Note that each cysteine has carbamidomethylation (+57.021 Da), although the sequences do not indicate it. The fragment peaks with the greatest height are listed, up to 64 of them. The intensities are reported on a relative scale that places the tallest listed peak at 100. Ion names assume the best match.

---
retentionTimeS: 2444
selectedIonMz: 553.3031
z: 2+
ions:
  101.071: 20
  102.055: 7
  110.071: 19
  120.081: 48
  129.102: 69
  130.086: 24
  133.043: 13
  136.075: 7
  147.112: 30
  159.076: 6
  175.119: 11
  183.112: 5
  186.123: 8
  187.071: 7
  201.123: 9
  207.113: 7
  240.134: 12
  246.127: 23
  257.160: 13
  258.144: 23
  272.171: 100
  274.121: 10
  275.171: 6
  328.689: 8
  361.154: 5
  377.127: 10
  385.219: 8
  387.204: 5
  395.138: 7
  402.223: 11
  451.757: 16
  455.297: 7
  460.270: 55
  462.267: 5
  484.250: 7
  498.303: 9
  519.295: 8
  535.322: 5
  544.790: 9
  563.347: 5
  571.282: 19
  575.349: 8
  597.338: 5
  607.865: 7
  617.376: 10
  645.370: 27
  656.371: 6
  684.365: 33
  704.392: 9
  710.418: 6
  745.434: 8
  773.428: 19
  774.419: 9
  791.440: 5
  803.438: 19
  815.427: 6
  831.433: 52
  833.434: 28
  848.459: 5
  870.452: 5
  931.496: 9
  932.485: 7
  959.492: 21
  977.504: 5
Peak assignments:
m/z 147.112: y1 +K
m/z 275.171: y2 +Q
m/z 535.322: y4 +LF
m/z 460.270: y7^2+ +LRD
m/z 187.071: b2 +AD
m/z 571.282: b5 +LRD
m/z 684.365: b6 +L
m/z 831.433: b7 +F
m/z 959.492: b8 +Q
m/z 129.102: y1-H2O
m/z 130.086: y1-NH3
m/z 257.160: y2-H2O
m/z 258.144: y2-NH3
m/z 451.757: y7-NH3^2+
m/z 159.076: a2
m/z 656.371: a6
m/z 803.438: a7
m/z 931.496: a8
m/z 544.790: parent-NH3^2+
m/z 385.219: int(DLR)
m/z 498.303: int(LRDL)
m/z 101.071: imm. Q
m/z 120.081: imm. F
Ranked matches:
1. ADLRDLFQK	0.99
PTMs: none
Calculated monoisotopic mass: 1104.5928 Da
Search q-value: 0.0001
Source protein: Carnitine O-palmitoyltransferase 1, muscle isoform (CPT1B, Q92523)
Position in protein: 627-635
Order not shown by the fragments: A1-D2, L3-D5

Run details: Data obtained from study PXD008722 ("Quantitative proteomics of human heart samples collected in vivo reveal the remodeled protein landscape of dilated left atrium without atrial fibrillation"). Sampled organism(s): Homo sapiens. The sample: material: right atrium biopsy; clinical group: mitral valve regurgitation; fraction: 3. Digestion was done with trypsin. Acquisition: HCD on Q Exactive.